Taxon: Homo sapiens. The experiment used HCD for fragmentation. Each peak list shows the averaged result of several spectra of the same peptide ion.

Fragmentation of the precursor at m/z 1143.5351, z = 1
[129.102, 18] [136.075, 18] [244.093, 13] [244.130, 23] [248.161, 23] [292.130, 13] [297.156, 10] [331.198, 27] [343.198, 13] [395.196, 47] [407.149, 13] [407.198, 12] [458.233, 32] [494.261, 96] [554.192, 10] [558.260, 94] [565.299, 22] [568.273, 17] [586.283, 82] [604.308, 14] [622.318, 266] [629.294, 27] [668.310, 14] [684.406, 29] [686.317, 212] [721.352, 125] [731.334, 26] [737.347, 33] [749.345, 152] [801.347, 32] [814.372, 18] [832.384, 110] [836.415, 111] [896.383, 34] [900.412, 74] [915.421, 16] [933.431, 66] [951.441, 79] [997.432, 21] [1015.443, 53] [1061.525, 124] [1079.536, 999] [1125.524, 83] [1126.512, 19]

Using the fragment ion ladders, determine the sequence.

The precursor appears at m/z 1143.5351 with charge 1+; its neutral mass is 1142.528 Da.

From a start of water plus a proton (19.018), the y ions read from the C-terminal end:
y2 248.161: +229.143 = a gap, perhaps K + T
y3 395.196: +147.035 = M(+15.99)
y4 558.260: +163.064 = Y
y5 629.294: +71.034 = A
y6 686.317: +57.023 = G
y7 801.347: +115.030 = D
y8 900.412: +99.065 = V
y9 1015.443: +115.031 = D
Last y ion to whole peptide (MH+): 128.09 = K

Stepping through the b ions from the N-terminus, beginning from a proton (1.007):
b2 244.130: +243.123 = a gap, perhaps D + K, or R + S
b3 343.198: +99.068 = V
b ion 586.283: +243.085 = a gap, perhaps D + Q, or E + N, or G + W
b ion 749.345: +163.062 = Y
b ion 896.383: +147.038 = M(+15.99)
b ion 997.432: +101.049 = T
Delta (MH+ - H2O - last b): 128.09 = K

The matched peptide is KDVDGAYM[+15.9949]TK, calculated mass 1142.528 Da.

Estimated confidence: 0.99
Fragment ions:
129.102: y1-H2O
136.075: imm Y
244.093: internal-DGA
244.130: b2
248.161: y2
292.130: internal-GAY
331.198: y3-CH4SO
343.198: b3
395.196: y3
494.261: y4-CH4SO
558.260: y4
565.299: y5-CH4SO
568.273: b6-H2O
586.283: b6
622.318: y6-CH4SO
629.294: y5
668.310: y6-H2O
686.317: y6
721.352: a7
731.334: b7-H2O
737.347: y7-CH4SO
749.345: b7
801.347: y7
832.384: b8-CH4SO
836.415: y8-CH4SO
896.383: b8
900.412: y8
933.431: b9-CH4SO
951.441: y9-CH4SO
997.432: b9
1015.443: y9
1079.536: p-CH4SO
1125.524: p-H2O
1126.512: p-NH3